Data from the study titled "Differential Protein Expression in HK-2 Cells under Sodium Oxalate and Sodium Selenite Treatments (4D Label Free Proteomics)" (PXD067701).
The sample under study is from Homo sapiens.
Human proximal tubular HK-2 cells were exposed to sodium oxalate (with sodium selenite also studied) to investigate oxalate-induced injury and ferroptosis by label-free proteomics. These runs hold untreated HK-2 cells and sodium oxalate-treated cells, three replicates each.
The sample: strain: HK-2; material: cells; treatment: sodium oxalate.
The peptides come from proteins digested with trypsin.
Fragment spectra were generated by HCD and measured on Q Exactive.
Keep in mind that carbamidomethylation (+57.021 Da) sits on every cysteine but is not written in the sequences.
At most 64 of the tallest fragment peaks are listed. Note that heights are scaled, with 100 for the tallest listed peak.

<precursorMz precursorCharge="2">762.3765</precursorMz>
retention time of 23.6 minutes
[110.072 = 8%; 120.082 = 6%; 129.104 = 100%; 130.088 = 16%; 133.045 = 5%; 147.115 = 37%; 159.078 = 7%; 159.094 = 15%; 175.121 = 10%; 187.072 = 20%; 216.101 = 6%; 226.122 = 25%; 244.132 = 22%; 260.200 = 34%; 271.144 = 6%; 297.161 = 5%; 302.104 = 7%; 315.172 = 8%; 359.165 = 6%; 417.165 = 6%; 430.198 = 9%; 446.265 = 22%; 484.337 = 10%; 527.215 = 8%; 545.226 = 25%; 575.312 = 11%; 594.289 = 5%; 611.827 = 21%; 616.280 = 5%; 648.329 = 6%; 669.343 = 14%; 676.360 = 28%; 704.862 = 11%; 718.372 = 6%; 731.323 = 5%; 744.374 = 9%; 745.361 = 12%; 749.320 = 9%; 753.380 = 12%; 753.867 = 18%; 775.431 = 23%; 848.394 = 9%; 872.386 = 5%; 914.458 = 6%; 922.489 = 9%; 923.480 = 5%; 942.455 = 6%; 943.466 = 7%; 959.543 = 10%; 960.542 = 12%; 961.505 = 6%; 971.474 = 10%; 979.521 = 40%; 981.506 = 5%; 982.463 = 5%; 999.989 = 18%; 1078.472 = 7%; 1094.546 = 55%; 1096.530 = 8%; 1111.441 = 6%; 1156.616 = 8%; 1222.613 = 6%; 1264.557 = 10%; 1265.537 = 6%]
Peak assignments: y1 = 147.115, y2 = 260.200, y4 = 446.265, y5 = 575.312, y6 = 676.360, y7 = 775.431, y8 = 922.489, y9 = 979.521, y10 = 1094.546, y11++ = 611.827, y12++ = 669.343, y13++ = 704.862, b2 = 187.072, b3 = 302.104, b4 = 430.198, b5 = 545.226, b7 = 749.320, b8 = 848.394, b10 = 1078.472, b12 = 1264.557, y1-H2O = 129.104, y1-NH3 = 130.088, y9-H2O = 961.505, b5-H2O = 527.215, a2 = 159.078, prec-H2O++ = 753.380, prec-NH3++ = 753.867, internal DK = 244.132, internal ADK = 315.172, internal TEGE = 417.165, imm(F) = 120.082
Possible peptides:
* DADKDGFVTEGELK 0.99
Formula: C65H102N16O26 | Error: +15.3 ppm | Intensity explained: 70% | Bonds covered: 12 of 13 | Precursor neutral mass: 1522.738 Da | Termini: one end was not made by the enzyme | Stretches of unproven order: G11-E12